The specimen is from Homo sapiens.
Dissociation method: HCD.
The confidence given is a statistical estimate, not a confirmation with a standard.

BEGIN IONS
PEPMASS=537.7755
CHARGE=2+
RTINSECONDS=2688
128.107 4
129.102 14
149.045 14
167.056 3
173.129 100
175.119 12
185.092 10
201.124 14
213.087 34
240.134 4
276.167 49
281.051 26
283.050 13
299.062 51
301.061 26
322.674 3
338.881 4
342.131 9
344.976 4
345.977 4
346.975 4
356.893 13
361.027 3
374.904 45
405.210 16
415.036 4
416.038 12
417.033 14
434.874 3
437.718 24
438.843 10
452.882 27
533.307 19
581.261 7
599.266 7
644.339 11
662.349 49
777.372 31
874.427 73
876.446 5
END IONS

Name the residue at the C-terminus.
Arginine (R)

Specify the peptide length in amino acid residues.
9 residues in total.

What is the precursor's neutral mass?
First m/z − 1.00728, then × 2: 1073.536 Da.

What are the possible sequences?
SIPDEKETR (0.99)

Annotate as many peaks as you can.
  173.129 a2
  874.427 y7
  662.349 y5
  276.167 y2
  213.087 int(PD)
  777.372 y6
  437.718 y7^2
  533.307 y4
  405.210 y3
  201.124 b2
  175.119 y1
  644.339 y5-18
  185.092 int(PD-28)
  342.131 int(PDE)
  599.266 int(PDEKE)
  322.674 y5-18^2

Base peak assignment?
The peak at m/z 173.129 is a2: the first 2 residues (SI), charge 1+, minus CO.

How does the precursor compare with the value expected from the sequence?
The theoretical value, m/z 537.7749, yields a relative error of +1.1 ppm.

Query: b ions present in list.
b2.